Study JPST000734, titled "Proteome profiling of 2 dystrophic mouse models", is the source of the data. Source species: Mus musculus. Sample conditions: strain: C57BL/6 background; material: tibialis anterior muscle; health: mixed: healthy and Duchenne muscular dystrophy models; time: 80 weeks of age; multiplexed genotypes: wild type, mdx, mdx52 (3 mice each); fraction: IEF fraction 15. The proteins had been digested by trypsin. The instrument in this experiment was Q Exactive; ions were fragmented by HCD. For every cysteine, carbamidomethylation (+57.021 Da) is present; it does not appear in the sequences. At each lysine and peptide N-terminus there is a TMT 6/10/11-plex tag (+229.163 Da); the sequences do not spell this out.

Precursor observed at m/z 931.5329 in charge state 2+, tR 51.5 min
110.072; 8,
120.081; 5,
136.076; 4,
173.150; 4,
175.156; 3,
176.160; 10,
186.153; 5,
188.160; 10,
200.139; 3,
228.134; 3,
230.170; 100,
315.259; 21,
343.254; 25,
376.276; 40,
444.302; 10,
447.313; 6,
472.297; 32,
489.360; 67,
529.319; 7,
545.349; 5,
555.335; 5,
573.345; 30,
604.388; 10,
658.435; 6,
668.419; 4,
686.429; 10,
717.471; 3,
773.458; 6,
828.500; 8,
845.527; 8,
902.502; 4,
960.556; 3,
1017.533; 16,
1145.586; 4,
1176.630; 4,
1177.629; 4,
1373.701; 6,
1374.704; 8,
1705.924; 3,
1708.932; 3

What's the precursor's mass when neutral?
M = (m/z − 1.00728) × 2 = 1861.051 Da.

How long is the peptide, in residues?
It has 12 residues.

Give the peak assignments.
376.28 = y1, 489.36 = y2, 604.39 = y3, 717.47 = y4, 845.53 = y5, 960.56 = y6, 1176.63 = y8, 343.25 = b1, 472.30 = b2, 573.35 = b3, 686.43 = b4, 773.46 = b5, 902.50 = b6, 1017.53 = b7, 1145.59 = b8, 1373.70 = b10, 828.50 = y5-NH3, 555.34 = b3-H2O, 668.42 = b4-H2O, 315.26 = a1, 444.30 = a2, 545.35 = a3, 658.44 = a4, 230.17 = cleaved tag, 1177.63 = y8+i, 1374.70 = b10+i

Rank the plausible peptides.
{"LETISEDQLDLK": "99%"}